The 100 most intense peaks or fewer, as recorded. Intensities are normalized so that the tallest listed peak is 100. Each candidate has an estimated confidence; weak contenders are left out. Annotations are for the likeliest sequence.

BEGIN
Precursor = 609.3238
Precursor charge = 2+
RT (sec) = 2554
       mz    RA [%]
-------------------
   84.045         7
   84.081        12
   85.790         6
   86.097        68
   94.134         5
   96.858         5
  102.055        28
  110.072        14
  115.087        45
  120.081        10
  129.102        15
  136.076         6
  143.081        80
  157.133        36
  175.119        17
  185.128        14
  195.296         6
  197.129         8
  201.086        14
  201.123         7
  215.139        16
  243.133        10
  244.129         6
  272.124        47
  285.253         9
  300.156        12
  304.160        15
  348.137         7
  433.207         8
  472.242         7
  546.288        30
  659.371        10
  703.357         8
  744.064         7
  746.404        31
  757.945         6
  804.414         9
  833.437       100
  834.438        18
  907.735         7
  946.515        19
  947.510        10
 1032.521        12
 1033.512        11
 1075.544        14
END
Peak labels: 175.119 y1 +R, 304.160 y2 +E, 433.207 y3 +E, 546.288 y4 +L, 659.371 y5 +I, 746.404 y6 +S, 833.437 y7 +S, 946.515 y8 +I, 143.081 b2 +AA, 272.124 b3 +E, 472.242 b5 +IS, 115.087 a2, 244.129 a3, 201.086 int. AE, 201.123 int. IS, 215.139 int. EI-CO, 243.133 int. EI, 84.045 immonium E-H2O, 86.097 immonium L/I, 102.055 immonium E, 834.438 y7 M+1, 947.510 y8 M+1
Matches: {"AAEISSILEER": "very strong, 99%"}
Mods: none | Molecular formula: C51H88N14O20 | Calculated monoisotopic mass: 1216.6299 Da | Error: +2.6 ppm | Organism: Diaphorina citri | Neutral mass: 1216.633 Da | Order not shown by the fragments: none
Probable second peptide in the scan: AIDLTDDGGVLK (2+), giving 185.128 b2, 300.156 b3, 703.357 y7, 804.414 y8, 1032.521 y10

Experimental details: The biological source of the sample is Diaphorina citri. Digestion of the proteins employed trypsin. Spectra were acquired on Q Exactive.